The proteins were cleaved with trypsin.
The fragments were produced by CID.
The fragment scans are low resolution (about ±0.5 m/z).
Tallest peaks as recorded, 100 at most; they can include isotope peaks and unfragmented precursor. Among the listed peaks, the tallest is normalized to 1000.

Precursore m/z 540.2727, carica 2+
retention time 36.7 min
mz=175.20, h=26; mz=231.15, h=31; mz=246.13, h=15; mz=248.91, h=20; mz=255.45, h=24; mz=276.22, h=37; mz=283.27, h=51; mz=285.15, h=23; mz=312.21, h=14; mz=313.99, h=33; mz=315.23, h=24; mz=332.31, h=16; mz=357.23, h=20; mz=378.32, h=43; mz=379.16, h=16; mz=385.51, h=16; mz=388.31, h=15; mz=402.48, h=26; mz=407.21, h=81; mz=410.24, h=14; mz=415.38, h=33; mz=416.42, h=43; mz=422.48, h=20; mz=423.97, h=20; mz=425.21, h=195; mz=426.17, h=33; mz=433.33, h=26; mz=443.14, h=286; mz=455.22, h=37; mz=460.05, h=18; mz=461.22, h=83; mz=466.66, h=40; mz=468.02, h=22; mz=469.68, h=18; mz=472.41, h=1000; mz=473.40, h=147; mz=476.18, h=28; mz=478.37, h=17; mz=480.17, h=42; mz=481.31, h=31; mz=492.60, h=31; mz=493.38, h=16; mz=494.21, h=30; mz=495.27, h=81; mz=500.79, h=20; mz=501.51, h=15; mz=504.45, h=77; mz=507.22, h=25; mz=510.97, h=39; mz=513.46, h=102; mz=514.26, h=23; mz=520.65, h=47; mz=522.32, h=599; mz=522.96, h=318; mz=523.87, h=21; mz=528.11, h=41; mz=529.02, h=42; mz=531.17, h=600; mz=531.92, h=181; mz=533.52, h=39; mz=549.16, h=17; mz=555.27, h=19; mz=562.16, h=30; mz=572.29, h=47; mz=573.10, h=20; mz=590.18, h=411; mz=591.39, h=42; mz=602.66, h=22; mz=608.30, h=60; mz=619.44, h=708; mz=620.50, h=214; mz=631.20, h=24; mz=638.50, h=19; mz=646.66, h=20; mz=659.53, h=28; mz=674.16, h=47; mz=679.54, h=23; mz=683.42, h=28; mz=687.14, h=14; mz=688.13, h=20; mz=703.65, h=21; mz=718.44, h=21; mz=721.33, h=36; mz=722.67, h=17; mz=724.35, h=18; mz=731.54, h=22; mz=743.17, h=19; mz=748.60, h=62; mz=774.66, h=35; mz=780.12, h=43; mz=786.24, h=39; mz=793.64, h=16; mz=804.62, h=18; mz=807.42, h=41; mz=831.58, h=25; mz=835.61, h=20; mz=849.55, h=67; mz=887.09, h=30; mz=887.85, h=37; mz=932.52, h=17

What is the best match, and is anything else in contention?
ETTEFPVTR
Assignment confidence: very strong
Lower-ranked matches: none in contention

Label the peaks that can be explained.
| m/z | ion |
|---|---|
| 175.20 | y1 |
| 231.15 | b2 |
| 276.22 | y2 |
| 425.21 | y7^2+ |
| 443.14 | b4-H2O |
| 461.22 | b4 |
| 472.41 | y4 |
| 473.40 | y4 M+1 |
| 531.17 | precursor-H2O^2+ |
| 608.30 | b5 |
| 619.44 | y5 |
| 620.50 | y5 M+1 |
| 831.58 | y7-H2O |
| 849.55 | y7 |

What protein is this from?
Adenylosuccinate synthetase (purA, A0A1M5YHH9, Butyrivibrio fibrisolvens), residues 355 to 363.

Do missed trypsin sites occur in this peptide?
Missed cleavages: none.

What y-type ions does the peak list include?
y1, y2, y4, y5 and y7.

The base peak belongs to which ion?
Peak m/z 472.41 -> y4: the last 4 residues (PVTR), charge 1+.